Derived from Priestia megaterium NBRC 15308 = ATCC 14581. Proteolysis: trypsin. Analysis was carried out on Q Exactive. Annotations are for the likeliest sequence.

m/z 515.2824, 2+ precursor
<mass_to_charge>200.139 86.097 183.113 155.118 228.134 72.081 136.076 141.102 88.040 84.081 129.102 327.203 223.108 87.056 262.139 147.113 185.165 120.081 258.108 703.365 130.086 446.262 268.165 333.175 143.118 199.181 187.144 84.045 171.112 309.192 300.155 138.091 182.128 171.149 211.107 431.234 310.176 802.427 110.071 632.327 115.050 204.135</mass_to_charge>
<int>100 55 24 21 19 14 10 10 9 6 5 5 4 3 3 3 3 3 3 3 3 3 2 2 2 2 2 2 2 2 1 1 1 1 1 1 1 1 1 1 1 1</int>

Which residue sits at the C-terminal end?
K, lysine.

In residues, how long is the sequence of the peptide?
A total of 10 residues.

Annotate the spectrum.
147.113 y1, 262.139 y2, 333.175 y3, 446.262 y4, 632.327 y6, 703.365 y7, 802.427 y8, 228.134 b2, 327.203 b3, 129.102 y1-H2O, 130.086 y1-NH3, 211.107 b2-NH3, 309.192 b3-H2O, 310.176 b3-NH3, 87.056 a1, 200.139 a2, 143.118 internal VA-CO, 171.112 internal VA, 258.108 internal AAD, 300.155 internal ADL, 72.081 immonium V, 84.081 immonium K-NH3, 86.097 immonium L/I, 88.040 immonium D

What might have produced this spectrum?
NIVAADLADK (prob. 99%)

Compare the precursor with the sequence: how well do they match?
Error in ppm: 0.0 (calculated m/z 515.2824).

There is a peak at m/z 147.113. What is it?
The ion observed at m/z 147.113 is y1. It represents the last residue (K), charge 1+.

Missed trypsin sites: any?
It has none.